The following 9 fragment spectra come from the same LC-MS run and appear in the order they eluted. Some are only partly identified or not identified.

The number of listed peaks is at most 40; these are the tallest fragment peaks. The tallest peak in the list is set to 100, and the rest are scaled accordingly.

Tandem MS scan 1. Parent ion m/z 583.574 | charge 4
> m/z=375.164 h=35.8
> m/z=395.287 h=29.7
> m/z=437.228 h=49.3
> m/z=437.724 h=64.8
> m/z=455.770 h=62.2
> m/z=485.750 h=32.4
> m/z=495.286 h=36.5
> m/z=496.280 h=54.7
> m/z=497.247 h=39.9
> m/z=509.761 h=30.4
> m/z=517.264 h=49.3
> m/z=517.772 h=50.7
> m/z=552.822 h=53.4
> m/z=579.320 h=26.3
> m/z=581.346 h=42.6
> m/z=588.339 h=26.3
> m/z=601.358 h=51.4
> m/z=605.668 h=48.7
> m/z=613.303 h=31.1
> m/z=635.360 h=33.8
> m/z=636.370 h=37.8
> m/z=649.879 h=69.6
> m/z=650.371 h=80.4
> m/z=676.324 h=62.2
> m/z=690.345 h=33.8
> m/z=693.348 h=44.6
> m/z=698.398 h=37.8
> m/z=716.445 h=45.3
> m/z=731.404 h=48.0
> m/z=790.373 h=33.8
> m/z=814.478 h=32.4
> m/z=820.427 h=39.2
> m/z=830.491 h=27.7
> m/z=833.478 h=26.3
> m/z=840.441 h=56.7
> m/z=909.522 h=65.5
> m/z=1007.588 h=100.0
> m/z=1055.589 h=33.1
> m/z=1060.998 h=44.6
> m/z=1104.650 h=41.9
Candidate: EEIKPNQPPPPPPPPKVDQVK (confidence 90%)
Assigned peaks: y5+ 588.34; y8++ 455.77; y9+ 1007.59; y10+ 1104.65; y10++ 552.82; y11++ 601.36; y12++ 649.88; y13++ 698.40; b9++ 517.26; y9-H2O++ 495.29; b6-H2O+ 693.35; precursor-NH3++++ 579.32

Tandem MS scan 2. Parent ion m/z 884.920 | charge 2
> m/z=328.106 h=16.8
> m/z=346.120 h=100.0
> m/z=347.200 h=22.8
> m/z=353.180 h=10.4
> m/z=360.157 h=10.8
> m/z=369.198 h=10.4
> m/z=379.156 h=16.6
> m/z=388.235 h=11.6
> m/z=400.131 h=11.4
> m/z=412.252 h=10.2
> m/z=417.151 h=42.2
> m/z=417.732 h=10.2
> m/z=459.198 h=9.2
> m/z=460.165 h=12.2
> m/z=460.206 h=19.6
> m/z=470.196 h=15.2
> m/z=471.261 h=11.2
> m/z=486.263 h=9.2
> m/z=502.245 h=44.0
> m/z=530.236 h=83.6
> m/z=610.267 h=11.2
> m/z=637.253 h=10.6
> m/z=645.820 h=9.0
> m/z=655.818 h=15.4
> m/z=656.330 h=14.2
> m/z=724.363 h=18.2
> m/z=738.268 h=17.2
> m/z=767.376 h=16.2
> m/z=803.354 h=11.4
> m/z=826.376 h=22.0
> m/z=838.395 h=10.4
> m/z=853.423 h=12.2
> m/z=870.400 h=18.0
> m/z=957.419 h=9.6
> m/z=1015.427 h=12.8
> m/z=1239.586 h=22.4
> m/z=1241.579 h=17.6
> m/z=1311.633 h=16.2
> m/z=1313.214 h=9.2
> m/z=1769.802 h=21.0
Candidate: C(cam)NAIAPGFIETEM(ox)TAK (confidence 60%)
Assigned peaks: y11+ 1239.59; y12++ 655.82; b3+ 346.12; b4+ 459.20; b5+ 530.24; b3-H2O+ 328.11; b6-NH3+ 610.27; a5+ 502.25

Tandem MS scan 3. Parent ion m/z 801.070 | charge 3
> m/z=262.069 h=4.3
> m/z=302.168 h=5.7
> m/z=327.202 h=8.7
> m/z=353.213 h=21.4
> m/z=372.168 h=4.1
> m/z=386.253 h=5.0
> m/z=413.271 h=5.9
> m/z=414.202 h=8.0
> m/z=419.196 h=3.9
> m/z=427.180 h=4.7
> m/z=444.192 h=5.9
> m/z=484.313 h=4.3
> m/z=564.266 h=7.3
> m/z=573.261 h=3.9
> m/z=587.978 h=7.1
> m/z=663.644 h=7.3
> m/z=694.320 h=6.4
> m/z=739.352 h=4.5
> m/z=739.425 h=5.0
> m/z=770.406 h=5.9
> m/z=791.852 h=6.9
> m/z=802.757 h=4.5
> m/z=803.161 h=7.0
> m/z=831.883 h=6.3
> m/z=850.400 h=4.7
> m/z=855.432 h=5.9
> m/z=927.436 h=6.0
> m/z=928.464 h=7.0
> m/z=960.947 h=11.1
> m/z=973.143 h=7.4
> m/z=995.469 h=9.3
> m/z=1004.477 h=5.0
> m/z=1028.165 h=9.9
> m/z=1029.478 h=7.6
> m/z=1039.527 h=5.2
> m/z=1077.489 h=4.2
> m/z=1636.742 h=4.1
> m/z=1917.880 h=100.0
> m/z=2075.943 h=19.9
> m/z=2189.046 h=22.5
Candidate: VIISAPSADAPMFVM(ox)GVNHETAK (confidence 50%); VIISAPSADAPM(ox)FVMGVNHETAK (confidence 40%)
The doubt is over which residue is modified.
Assigned peaks (best match): y8+ 855.43; y15++ 831.88; y18+ 1917.88; y20+ 2075.94; y21+ 2189.05; b4+ 413.27; b5+ 484.31; b8+ 739.43; y3-NH3+ 302.17; y20-H2O++ 1029.48

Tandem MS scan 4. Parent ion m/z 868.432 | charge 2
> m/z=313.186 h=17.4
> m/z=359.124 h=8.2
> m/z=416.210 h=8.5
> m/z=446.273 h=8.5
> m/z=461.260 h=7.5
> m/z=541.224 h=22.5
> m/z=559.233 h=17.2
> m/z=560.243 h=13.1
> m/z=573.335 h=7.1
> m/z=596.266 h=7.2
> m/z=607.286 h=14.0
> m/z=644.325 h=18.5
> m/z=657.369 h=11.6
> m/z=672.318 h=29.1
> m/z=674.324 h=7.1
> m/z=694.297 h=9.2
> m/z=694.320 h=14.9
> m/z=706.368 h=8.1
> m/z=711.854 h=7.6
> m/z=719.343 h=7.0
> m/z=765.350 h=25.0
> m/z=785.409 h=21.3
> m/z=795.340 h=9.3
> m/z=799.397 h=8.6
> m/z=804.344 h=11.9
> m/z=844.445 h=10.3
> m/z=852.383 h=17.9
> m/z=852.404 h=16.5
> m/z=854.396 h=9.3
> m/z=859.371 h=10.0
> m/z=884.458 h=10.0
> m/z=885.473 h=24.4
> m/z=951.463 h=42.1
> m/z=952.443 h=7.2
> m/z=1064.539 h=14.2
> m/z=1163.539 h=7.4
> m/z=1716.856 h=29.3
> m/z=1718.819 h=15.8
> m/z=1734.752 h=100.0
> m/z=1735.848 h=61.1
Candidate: SGEGLDLLVSASGTGNMK (confidence 45%); SGEGLDLIVSASGTGNMK (confidence 45%)
These differ only by I and L, which have the same mass.
Assigned peaks (best match): y6+ 607.29; y7+ 694.32; y8+ 765.35; y9+ 852.38; y10+ 951.46; y11+ 1064.54; b6+ 559.23; b7+ 672.32; b8+ 785.41; b9+ 884.46; b6-H2O+ 541.22; a7+ 644.33; precursor+ 1735.85

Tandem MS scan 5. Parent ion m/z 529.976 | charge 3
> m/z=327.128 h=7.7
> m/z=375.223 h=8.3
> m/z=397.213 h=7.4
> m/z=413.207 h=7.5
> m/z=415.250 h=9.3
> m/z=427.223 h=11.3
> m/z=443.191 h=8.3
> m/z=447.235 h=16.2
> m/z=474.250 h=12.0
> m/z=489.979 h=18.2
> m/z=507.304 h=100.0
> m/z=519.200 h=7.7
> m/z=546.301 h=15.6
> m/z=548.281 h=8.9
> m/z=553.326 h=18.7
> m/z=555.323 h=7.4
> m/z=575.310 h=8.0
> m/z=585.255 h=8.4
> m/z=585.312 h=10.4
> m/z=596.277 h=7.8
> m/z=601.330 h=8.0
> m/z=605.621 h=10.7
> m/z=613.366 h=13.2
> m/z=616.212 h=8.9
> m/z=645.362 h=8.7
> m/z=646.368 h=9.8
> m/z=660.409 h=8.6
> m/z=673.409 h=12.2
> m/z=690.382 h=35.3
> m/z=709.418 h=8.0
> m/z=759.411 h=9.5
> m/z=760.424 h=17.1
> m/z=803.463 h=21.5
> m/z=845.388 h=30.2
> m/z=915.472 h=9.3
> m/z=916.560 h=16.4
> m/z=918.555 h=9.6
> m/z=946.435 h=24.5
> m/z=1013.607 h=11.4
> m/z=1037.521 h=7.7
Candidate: TAAFAIPIIHQLHR (confidence 90%)
Assigned peaks: y4+ 553.33; y5+ 690.38; y6+ 803.46; y7+ 916.56; y8+ 1013.61; y8++ 507.30; b6+ 575.31; y9-NH3++ 555.32

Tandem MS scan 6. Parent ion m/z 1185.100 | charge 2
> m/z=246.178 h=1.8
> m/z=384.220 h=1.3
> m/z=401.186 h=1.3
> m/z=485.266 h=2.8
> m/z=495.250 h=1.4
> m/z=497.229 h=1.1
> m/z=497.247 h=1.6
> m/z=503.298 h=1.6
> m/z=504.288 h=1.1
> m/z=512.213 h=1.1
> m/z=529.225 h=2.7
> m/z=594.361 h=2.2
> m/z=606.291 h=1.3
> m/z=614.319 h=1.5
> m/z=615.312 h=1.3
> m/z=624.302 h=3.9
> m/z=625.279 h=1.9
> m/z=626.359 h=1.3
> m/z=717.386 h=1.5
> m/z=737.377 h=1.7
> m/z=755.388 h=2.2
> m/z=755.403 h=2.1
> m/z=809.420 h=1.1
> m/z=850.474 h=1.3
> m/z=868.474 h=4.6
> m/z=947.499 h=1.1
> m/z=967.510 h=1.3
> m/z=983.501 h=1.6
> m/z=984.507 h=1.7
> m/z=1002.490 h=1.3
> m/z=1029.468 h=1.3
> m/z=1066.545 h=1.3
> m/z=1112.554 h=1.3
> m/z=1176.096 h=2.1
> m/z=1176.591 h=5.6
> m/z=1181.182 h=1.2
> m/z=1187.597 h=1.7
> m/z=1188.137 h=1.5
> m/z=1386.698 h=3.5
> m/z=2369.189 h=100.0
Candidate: EEGNVLLLDEPTNDLDVNTLR (confidence 90%)
Assigned peaks: y4+ 503.30; y6+ 717.39; y12+ 1386.70; b5+ 529.23; b7+ 755.39; b8+ 868.47; b9+ 983.50; b10+ 1112.55; b6-H2O+ 624.30; b6-NH3+ 625.28; b7-H2O+ 737.38; b8-H2O+ 850.47; precursor-H2O++ 1176.10; precursor-NH3++ 1176.59; precursor+ 2369.19; GNVL internal 384.22; b9+ isotope 984.51

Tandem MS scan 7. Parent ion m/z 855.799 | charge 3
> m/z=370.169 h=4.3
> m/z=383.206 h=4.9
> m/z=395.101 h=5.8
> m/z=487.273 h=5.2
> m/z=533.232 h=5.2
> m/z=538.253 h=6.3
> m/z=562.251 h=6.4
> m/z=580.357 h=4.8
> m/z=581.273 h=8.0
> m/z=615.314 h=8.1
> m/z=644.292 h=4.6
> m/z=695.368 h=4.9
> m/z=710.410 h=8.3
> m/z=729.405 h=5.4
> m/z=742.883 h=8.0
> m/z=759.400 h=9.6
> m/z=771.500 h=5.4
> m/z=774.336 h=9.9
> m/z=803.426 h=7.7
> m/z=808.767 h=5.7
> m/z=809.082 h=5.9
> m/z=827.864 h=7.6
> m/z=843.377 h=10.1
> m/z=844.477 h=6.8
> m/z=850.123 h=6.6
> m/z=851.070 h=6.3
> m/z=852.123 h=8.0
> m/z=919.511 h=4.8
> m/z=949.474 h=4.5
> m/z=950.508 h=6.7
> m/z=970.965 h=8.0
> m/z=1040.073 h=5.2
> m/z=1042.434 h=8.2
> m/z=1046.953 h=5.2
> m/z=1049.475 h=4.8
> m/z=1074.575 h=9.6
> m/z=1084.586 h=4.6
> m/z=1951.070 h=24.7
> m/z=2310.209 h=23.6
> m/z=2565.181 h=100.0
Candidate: AALGSSQLNADFSLIKAPVSGYISR (confidence 60%)
Assigned peaks: y17++ 919.51; y18+ 1951.07; y19++ 1040.07; y22+ 2310.21; b7+ 615.31; b17++ 844.48; y20-H2O++ 1074.58; precursor-NH3+++ 850.12

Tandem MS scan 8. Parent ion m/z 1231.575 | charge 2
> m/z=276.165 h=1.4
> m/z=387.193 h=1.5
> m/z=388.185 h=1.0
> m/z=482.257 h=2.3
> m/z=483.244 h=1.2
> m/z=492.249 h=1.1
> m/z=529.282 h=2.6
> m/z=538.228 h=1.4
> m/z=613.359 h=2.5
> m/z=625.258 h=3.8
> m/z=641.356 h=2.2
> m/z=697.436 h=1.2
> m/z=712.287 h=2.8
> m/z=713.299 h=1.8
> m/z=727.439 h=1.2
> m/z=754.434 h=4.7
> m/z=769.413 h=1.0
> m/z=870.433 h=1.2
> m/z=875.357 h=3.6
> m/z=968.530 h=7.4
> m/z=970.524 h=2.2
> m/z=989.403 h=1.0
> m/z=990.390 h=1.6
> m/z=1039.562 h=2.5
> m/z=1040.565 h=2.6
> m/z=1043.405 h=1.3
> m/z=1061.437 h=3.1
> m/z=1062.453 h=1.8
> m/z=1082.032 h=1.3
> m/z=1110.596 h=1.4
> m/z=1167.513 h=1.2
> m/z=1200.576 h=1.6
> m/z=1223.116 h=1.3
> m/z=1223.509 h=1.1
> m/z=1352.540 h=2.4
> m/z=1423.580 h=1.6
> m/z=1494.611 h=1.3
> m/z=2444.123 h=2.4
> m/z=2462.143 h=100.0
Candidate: EGDLLLLDVAAEYANYSSDM(ox)TR (confidence 99%)
Assigned peaks: y2+ 276.17; y4+ 538.23; y5+ 625.26; y6+ 712.29; y7+ 875.36; y8+ 989.40; y10+ 1223.51; y11+ 1352.54; y12+ 1423.58; y13+ 1494.61; b6+ 641.36; b7+ 754.43; b9+ 968.53; b10+ 1039.56; b11+ 1110.60; y9-NH3+ 1043.41; a6+ 613.36; precursor+ 2462.14; b10+ isotope 1040.57

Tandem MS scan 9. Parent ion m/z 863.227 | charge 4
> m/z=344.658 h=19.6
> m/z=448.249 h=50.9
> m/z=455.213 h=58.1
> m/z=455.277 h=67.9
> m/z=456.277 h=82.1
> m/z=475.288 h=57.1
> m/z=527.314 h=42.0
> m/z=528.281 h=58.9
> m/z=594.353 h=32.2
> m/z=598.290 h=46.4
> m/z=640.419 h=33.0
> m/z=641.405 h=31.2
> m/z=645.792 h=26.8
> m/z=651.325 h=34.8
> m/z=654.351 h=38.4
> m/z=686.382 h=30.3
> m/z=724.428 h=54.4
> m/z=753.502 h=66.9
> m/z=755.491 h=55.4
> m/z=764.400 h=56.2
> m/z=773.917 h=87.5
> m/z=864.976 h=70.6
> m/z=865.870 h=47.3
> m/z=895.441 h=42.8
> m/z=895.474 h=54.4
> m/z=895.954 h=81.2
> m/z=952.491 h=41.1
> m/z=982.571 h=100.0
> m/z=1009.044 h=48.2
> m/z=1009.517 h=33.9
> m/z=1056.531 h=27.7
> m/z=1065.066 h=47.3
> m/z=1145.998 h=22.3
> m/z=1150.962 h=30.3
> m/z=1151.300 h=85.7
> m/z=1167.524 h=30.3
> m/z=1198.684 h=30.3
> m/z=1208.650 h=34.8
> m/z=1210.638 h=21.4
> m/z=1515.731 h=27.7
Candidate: LAIASALLNDPEILILDEPTNGLDPQGIHQIR (confidence 60%)
Assigned peaks: y16++ 895.44; y19++ 1065.07; b5+ 456.28; b6+ 527.31; b8+ 753.50; b10+ 982.57; b12+ 1208.65; y14-H2O++ 764.40; DPEI internal 455.21

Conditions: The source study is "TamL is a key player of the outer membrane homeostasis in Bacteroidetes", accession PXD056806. The sample was sourced from Flavobacterium johnsoniae. Sample details: medium: CYE medium. Cleavage enzyme: trypsin. Instrument | timsTOF Pro.